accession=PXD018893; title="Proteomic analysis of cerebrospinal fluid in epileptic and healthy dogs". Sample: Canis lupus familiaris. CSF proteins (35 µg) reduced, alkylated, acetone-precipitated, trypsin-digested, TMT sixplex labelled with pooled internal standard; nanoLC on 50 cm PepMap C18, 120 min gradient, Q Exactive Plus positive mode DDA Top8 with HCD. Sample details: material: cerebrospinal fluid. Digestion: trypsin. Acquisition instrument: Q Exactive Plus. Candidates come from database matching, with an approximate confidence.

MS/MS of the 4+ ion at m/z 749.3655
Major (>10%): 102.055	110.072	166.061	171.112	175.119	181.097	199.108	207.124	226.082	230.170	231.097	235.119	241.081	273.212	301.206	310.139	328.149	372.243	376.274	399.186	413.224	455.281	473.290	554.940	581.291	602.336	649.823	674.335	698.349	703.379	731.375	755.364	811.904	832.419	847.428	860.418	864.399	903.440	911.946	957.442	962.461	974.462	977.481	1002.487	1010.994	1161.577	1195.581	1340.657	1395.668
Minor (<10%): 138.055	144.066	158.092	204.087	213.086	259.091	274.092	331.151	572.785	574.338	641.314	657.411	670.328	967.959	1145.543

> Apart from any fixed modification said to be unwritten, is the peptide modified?
Yes, it bears a TMT 6/10/11-plex tag on the N-terminus.

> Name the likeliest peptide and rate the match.
  (tmt)-AATEEENPTEALNPHPSLGHQETHR, 99%

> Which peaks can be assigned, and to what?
{"imm E": 102.055, "imm H": 110.072, "y1-NH3": 158.092, "internal LG": 171.112, "y1": 175.119, "internal PT-H2O": 181.097, "internal PT": 199.108, "internal PH-CO": 207.124, "internal TE-H2O": 213.086, "cleaved tag": 230.170, "internal TE": 231.097, "internal PH": 235.119, "internal EE-H2O": 241.081, "internal EE": 259.091, "a1": 273.212, "b1": 301.206, "internal PTE-H2O": 310.139, "internal PTE": 328.149, "b2": 372.243, "internal PTEA": 399.186, "y3": 413.224, "b3-H2O": 455.281, "b3": 473.290, "y10-NH3 2+": 572.785, "a4": 574.338, "y10 2+": 581.291, "b4": 602.336, "y11-NH3 2+": 641.314, "y11 2+": 649.823, "y5": 670.328, "y18 3+": 674.335, "y12 2+": 698.349, "a5": 703.379, "b5": 731.375, "y13 2+": 755.364, "y14 2+": 811.904, "a6": 832.419, "y15 2+": 847.428, "b6": 860.418, "y7": 864.399, "y16-NH3 2+": 903.440, "y16 2+": 911.946, "b7-NH3": 957.442, "y17 2+": 962.461, "b7": 974.462, "y8": 977.481, "y18-NH3 2+": 1002.487, "y18 2+": 1010.994, "y10": 1161.577, "y12": 1395.668}